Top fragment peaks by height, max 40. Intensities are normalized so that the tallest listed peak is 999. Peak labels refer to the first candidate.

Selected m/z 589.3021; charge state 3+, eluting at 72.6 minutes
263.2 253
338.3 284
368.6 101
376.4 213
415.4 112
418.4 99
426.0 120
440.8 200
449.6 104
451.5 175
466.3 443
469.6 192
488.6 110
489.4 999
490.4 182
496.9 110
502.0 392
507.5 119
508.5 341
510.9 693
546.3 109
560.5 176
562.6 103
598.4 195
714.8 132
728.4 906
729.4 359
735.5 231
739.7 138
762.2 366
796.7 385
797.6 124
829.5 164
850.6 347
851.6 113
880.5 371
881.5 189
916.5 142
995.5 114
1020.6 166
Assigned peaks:
338.3 y2
466.3 y3
728.4 y5
829.5 y6
415.4 y6^2
916.5 y7
376.4 b1
489.4 b2
735.5 b4
850.6 b5
469.6 b6^2
714.8 b10^2
796.7 b11^2
507.5 y8-H2O^2
1020.6 b7-H2O
510.9 b7-H2O^2
560.5 a3
490.4 b2 isotope
729.4 y5 isotope
851.6 b5 isotope
Best candidate: (itraq8)-ALVFDSTFDQYR 90%
Molecular formula: C74[13C]7H120N19[15N]O24
Share of listed intensity explained: 63%
Bonds covered: 9 of 11
Neutral mass: 1764.884 Da
Residues the ladder does not order: V3-F4, F8-D9

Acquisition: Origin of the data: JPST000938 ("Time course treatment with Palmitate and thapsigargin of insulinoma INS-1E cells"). organism=Rattus rattus. Recorded for this sample: material: INS-1E insulinoma cells; strain: INS-1E. For digestion, trypsin was used. Setup: LTQ Orbitrap Velos, CID. The fragment scans are low resolution (about ±0.5 m/z).